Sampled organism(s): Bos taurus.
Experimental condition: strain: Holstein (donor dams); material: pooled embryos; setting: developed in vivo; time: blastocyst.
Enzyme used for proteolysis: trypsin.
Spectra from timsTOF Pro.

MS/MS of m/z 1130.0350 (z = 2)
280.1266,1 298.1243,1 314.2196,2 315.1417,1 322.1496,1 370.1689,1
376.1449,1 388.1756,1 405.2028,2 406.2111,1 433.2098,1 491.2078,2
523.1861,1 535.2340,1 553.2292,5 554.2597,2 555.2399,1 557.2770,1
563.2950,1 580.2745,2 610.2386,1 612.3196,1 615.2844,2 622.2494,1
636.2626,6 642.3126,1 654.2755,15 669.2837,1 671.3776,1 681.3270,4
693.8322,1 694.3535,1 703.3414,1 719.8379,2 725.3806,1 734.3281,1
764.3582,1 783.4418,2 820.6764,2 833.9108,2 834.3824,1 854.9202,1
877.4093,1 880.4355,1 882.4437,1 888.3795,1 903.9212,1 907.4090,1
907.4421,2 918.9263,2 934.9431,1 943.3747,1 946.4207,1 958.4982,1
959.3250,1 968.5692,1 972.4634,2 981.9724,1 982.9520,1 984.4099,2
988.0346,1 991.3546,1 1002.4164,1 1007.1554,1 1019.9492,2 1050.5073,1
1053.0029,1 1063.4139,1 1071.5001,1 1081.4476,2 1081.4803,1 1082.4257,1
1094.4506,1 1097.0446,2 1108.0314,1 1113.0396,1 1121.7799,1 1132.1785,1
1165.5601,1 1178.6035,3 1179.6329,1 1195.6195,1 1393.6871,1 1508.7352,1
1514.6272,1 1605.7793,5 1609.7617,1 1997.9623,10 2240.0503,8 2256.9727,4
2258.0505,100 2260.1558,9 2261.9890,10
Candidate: M[Oxidation]YELTPDSQPSLLSTFSGNR
Confidence: 0.90
Calculated mass: 2258.0525 Da; Precursor error: +1.3 ppm; Explained intensity: 16%; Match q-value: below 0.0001; Protein match: Phosphatidylinositol-glycan-specific phospholipase D (GPLD1, P80109); Protein positions: 693-712; Stretches of unproven order: M1-L4, S8-Q9, P10-S14, S17-R20
Annotated peaks: 654.28 = b5; 636.26 = b5-H2O; 1605.78 = y15; 553.23 = b4; 681.33 = y6; 1178.60 = y11; 1081.45 = b9; 580.27 = y5; 433.21 = y4; 376.14 = b3-CH4SO; 1063.41 = b9-H2O; 1393.69 = y13; 1508.74 = y14